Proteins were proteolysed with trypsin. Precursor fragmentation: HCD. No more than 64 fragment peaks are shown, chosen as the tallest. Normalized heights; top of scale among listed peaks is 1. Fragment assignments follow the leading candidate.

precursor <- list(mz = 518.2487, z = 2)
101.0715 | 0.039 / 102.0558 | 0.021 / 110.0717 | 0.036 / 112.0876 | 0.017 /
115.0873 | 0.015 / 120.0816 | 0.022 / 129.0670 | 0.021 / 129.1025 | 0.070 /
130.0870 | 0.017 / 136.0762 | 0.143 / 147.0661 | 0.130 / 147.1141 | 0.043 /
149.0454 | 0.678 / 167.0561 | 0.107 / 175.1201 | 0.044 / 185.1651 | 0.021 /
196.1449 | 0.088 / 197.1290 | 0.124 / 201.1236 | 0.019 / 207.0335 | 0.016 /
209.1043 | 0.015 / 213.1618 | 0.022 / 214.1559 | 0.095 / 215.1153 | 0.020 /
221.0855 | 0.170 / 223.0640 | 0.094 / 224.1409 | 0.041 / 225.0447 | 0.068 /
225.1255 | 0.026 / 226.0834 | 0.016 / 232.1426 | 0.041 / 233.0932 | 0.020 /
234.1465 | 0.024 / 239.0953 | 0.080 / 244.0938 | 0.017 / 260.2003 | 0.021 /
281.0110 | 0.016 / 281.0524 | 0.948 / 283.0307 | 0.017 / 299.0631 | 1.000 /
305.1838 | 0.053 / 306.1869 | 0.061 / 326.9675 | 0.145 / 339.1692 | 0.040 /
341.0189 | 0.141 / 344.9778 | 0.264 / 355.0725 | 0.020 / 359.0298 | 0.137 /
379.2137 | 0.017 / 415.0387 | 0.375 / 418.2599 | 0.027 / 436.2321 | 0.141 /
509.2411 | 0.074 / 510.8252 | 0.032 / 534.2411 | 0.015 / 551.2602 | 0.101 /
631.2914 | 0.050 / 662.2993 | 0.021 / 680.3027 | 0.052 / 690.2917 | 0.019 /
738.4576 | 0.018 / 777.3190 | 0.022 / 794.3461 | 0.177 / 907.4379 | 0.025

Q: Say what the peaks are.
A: y1 at 175.12 | y2 at 232.14 | y3 at 379.21 | y4 at 436.23 | y5 at 551.26 | y6 at 680.30 | y7 at 794.35 | y8 at 907.44 | y2-NH3 at 215.12 | y5-NH3 at 534.24 | y6-H2O at 662.30 | y7-NH3 at 777.32 | b2-H2O at 224.14 | b2-NH3 at 225.13 | b3-NH3 at 339.17 | a1 at 101.07 | a2 at 214.16 | precursor-H2O(2+) at 509.24 | immonium E at 102.06 | immonium R-NH3 at 112.09 | immonium F at 120.08

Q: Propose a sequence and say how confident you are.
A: QLNEDGFGR (very high, 99%)

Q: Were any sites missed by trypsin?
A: None present.

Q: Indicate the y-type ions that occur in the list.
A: y1, y2, y3, y4, y5, y6, y7 and y8.

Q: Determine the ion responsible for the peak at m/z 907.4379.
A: m/z 907.4379: y8, the last 8 residues (LNEDGFGR), charge 1+.